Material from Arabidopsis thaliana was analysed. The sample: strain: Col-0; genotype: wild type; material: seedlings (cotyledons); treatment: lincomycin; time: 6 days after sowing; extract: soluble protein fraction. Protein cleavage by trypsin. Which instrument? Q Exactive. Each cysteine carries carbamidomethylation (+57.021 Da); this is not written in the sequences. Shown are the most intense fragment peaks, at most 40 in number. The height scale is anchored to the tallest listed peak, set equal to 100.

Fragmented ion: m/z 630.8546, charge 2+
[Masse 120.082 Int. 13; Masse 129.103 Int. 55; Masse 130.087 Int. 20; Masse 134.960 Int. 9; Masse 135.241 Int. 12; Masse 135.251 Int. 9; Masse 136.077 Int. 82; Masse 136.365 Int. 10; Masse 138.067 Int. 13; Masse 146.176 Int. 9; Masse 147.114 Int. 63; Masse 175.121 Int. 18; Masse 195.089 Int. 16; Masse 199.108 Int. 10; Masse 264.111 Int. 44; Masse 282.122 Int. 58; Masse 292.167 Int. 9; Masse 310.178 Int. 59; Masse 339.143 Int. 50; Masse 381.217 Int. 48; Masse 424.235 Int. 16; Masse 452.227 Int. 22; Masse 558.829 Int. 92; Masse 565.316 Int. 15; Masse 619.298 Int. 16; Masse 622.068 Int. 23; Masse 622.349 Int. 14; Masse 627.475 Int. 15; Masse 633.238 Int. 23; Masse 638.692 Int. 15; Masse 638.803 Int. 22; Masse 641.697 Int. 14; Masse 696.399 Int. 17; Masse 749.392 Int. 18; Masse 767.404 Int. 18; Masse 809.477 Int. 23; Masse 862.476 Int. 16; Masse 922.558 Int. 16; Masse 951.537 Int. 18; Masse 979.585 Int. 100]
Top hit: SGHGLLTTLAYK (very high)
Modified residues: none; Theoretical neutral mass: 1259.6874 Da; Error: +5.8 ppm; Intensity explained: 79%; Bond coverage: 9 of 11; Neutral mass: 1259.695 Da; Stretches of unproven order: S1-G2
Fragment assignments:
147.114  y1
310.178  y2
381.217  y3
696.399  y6
809.477  y7
922.558  y8
979.585  y9
558.829  y10^2
282.122  b3
339.143  b4
452.227  b5
565.316  b6
767.404  b8
951.537  b10
129.103  y1-H2O
130.087  y1-NH3
292.167  y2-H2O
264.111  b3-H2O
749.392  b8-H2O
862.476  b9-H2O
424.235  a5
622.349  prec-NH3^2
195.089  GH internal
136.077  Imm-Y